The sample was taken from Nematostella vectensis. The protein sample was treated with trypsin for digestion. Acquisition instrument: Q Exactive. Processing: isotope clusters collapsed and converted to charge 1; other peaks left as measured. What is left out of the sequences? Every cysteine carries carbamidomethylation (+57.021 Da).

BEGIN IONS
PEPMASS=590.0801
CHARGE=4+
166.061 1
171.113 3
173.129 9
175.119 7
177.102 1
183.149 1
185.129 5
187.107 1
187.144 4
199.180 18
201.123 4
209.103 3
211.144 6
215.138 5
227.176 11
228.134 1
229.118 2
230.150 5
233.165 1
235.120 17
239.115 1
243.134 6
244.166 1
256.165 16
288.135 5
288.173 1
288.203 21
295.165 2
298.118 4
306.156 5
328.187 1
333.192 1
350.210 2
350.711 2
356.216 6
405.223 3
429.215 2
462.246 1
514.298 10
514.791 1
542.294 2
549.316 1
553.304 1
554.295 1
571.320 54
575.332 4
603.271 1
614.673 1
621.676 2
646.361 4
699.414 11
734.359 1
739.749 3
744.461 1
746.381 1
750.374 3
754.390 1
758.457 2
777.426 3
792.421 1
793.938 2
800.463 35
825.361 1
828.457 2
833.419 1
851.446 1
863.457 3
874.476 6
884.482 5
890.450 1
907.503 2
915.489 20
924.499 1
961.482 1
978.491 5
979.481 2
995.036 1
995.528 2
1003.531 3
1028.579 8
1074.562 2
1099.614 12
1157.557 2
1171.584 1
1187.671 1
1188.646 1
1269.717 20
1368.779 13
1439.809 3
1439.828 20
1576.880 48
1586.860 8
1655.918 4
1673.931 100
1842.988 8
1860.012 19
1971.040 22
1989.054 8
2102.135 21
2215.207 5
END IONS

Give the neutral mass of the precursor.
2356.291 Da, from (m/z − 1.00728) × 4.

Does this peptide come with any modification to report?
None.

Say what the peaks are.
[(171.113, "int AV"), (175.119, "y1"), (185.129, "int AL"), (199.180, "int LL-CO"), (201.123, "int LD-CO"), (209.103, "int HA"), (215.138, "int LE-CO"), (227.176, "int LL"), (228.134, "int AVG"), (229.118, "int LD"), (230.150, "int TK"), (235.120, "int PH"), (243.134, "int LE"), (256.165, "b3"), (288.203, "y2"), (306.156, "int PHA"), (350.210, "y6 2+"), (356.216, "int LLE"), (405.223, "int PHAV"), (429.215, "int LEW"), (462.246, "int PHAVG"), (514.298, "y4"), (514.791, "y9 2+"), (542.294, "int LLEW"), (553.304, "y5-H2O"), (554.295, "y5-NH3"), (571.320, "y5"), (575.332, "int PHAVGI"), (699.414, "y6"), (800.463, "y7"), (828.457, "y16-H2O 2+"), (915.489, "y8"), (995.036, "y18 2+"), (1028.579, "y9"), (1099.614, "y10"), (1269.717, "y12"), (1368.779, "y13"), (1439.828, "y14"), (1576.880, "y15"), (1655.918, "y16-H2O"), (1673.931, "y16"), (1842.988, "y17-NH3"), (1860.012, "y17"), (1971.040, "y18-H2O"), (1989.054, "y18"), (2102.135, "y19"), (2215.207, "y20")]

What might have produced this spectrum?
AALLEWPHAVGIALDTKGPEIR
Confidence: confident, 99%
Next best: none close

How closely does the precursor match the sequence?
m/z (calc) = 590.0799; error = +0.4 ppm.

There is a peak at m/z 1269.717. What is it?
The peak at m/z 1269.717 is y12: the last 12 residues (GIALDTKGPEIR), charge 1+.

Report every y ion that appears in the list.
y1, y2, y4, y5, y6, y7, y8, y9, y10, y12, y13, y14, y15, y16, y17, y18, y19 and y20.